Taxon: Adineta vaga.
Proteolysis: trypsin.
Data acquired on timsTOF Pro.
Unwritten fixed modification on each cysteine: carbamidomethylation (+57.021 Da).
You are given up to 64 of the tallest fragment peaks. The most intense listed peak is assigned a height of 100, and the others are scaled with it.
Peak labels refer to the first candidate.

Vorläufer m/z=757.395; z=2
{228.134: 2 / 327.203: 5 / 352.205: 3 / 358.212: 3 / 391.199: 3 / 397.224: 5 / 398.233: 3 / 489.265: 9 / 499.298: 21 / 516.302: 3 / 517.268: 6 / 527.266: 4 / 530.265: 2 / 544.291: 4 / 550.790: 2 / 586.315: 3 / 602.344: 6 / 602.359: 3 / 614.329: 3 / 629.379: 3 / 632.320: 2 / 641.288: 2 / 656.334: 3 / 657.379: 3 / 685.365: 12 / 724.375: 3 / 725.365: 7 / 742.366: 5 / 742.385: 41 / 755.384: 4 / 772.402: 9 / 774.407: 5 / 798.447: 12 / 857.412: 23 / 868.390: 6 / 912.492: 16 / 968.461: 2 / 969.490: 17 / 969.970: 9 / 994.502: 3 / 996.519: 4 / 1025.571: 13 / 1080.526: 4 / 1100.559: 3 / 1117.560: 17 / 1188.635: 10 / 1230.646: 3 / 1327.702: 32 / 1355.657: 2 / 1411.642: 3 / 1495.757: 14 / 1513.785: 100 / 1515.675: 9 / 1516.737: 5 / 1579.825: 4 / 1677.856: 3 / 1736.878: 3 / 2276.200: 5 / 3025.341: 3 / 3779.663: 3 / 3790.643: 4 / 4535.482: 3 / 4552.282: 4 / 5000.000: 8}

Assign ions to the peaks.
PLF internal (358.212) | b(3) (397.224) | y(5) (517.268) | b(4) (544.291) | a(5) (629.379) | b(5) (657.379) | y(7)-NH3 (725.365) | y(7) (742.385) | b(6) (772.402) | y(8) (857.412) | y(10) (1117.560) | y(11) (1230.646) | y(12) (1327.702) | parent (1513.785)

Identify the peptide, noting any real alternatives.
WPLFIDPQGQANK (prob. 99%)

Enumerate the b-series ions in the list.
b3, b4, b5 and b6.

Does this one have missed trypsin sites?
None present.

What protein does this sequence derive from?
Dynein heavy chain 1, axonemal (EDS130_LOCUS5585, A0A813TSS1, Adineta ricciae), residues 3283 to 3295 (not unique: other genes encoding it, 12).

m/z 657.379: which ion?
The peak at m/z 657.379 belongs to b(5), i.e. the first 5 residues (WPLFI), charge 1+.